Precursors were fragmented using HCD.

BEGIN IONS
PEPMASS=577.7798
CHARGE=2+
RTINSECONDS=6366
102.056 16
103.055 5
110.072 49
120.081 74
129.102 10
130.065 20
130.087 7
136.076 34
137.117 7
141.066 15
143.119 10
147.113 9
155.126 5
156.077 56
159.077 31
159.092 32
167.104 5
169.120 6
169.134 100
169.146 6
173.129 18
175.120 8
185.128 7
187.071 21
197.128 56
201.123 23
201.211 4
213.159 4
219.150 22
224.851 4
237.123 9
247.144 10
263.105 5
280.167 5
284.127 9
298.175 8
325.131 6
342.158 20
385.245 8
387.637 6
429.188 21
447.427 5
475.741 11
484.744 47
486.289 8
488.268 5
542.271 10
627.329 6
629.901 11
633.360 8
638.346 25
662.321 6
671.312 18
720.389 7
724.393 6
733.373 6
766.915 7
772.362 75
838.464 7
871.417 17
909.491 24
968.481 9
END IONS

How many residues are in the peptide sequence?
Residues: 10.

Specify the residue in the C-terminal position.
That is histidine (H).

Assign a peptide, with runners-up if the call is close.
{"GEPVTELSWH": "confident, 99%"}

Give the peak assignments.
{"y6": 772.362, "y1": 156.077, "immonium H": 110.072, "y8^2+": 484.744, "immonium W": 159.092, "a2": 159.077, "b2": 187.071, "y3": 429.188, "y2": 342.158, "y5": 671.312, "immonium E": 102.056, "y8-H2O^2+": 475.741, "y4": 542.271, "b3": 284.127, "y8": 968.481, "internal-PVT": 298.175, "internal-PVT-H2O": 280.167}

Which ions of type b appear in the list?
b2 and b3.

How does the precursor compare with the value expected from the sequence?
The theoretical value, m/z 577.7775, yields a relative error of +4.0 ppm.